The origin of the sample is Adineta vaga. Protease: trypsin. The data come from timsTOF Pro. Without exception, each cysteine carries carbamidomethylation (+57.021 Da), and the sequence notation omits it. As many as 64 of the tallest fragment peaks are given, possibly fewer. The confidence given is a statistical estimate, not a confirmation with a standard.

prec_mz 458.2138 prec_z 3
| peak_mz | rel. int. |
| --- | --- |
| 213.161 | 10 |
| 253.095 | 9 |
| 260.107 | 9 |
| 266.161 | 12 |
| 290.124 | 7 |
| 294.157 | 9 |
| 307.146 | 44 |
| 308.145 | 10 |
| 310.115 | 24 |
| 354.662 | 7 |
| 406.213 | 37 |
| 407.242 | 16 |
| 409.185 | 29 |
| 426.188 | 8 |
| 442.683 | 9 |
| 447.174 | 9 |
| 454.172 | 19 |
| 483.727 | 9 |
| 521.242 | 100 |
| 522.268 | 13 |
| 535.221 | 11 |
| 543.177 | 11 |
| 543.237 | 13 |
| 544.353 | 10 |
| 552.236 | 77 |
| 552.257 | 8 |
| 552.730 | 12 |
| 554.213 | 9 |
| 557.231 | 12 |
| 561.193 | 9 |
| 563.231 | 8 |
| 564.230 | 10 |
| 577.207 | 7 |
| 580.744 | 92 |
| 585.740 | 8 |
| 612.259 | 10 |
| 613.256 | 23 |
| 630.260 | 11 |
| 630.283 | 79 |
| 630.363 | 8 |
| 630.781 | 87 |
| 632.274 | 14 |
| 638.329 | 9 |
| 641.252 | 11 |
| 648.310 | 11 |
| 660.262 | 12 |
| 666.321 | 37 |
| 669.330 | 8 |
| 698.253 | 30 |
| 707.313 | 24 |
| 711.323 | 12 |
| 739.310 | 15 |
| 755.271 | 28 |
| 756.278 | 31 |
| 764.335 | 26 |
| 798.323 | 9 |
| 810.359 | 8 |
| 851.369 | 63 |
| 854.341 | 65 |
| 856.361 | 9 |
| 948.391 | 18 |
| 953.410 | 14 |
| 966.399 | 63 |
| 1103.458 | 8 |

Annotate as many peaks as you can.
307.146 → y2
406.213 → y3
521.242 → y4
707.313 → y5
764.335 → y6
851.369 → y7
426.188 → y7++
966.399 → y8
1103.458 → y9
552.236 → y9++
580.744 → y10++
630.283 → y11++
213.161 → b2
407.242 → b4
522.268 → b5
666.321 → b7
948.391 → y8-H2O
543.237 → y9-H2O++
648.310 → b7-H2O
638.329 → a7
253.095 → HD internal
260.107 → VC internal
294.157 → VGH internal
310.115 → GHD internal
409.185 → VGHD internal
630.781 → y11++ M+1

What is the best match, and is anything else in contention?
IVGHDSGWDVCK
Confidence in the match: high, 99%

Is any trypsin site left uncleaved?
None were missed.

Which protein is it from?
galactosylceramidase (B3G4G4), residues 203 to 214; the same sequence is also encoded elsewhere (other genes: 1).

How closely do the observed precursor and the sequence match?
A theoretical m/z of 458.2153 puts the error at -3.3 ppm.

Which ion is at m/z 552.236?
The ion observed at m/z 552.236 is y9++. It represents the last 9 residues (HDSGWDVCK), charge 2+.